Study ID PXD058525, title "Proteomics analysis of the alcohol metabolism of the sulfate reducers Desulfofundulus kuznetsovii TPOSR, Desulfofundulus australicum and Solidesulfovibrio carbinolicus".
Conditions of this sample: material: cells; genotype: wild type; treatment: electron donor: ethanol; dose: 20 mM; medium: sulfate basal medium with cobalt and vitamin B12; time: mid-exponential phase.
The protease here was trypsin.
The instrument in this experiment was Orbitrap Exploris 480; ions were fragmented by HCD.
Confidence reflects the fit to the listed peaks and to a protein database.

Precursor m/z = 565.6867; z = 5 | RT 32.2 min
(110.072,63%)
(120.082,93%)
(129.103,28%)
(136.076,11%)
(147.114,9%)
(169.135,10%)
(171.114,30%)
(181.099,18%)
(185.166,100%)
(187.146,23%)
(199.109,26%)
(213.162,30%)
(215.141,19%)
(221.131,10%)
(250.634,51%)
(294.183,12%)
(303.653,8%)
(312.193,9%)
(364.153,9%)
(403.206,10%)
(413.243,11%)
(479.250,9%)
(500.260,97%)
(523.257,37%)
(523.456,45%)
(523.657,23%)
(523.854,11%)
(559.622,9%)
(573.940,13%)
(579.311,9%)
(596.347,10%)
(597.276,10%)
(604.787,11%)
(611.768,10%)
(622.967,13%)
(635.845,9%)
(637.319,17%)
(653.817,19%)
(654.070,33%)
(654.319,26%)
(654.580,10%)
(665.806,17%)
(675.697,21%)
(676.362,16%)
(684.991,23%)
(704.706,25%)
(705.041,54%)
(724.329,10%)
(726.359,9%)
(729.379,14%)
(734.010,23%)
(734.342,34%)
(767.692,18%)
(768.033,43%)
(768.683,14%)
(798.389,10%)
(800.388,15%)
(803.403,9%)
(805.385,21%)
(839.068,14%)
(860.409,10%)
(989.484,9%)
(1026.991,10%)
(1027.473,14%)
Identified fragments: 403.206 [y4]; 500.260 [y5]; 250.634 [y5²⁺]; 637.319 [y6]; 800.388 [y7]; 597.276 [y10²⁺]; 665.806 [y11²⁺]; 860.409 [y14²⁺]; 573.940 [y14³⁺]; 622.967 [y15³⁺]; 1026.991 [y17²⁺]; 684.991 [y17³⁺]; 734.010 [y18³⁺]; 767.692 [y19³⁺]; 805.385 [y20³⁺]; 839.068 [y21³⁺]; 523.257 [y22⁵⁺]; 213.162 [b2]; 185.166 [a2]; 171.114 [int(PT-CO)]; 181.099 [int(PT-H2O)]; 187.146 [int(TL-CO)]; 199.109 [int(PT)]; 215.141 [int(TL)]; 294.183 [int(IPT-H2O)]; 312.193 [int(IPT)]; 364.153 [int(TFD)]; 413.243 [int(PTLT)]; 110.072 [imm H]; 120.082 [imm F]; 136.076 [imm Y]; 523.456 [y22⁵⁺ 13C]; 523.657 [y22⁵⁺ 13C2]; 523.854 [y22⁵⁺ 13C3]; 734.342 [y18³⁺ 13C]; 768.033 [y19³⁺ 13C]
Candidates:
- VIPTLTFDAFKNFHETYYHPGNGR [0.99]
Modified residues: none; Share of listed intensity explained: 70%; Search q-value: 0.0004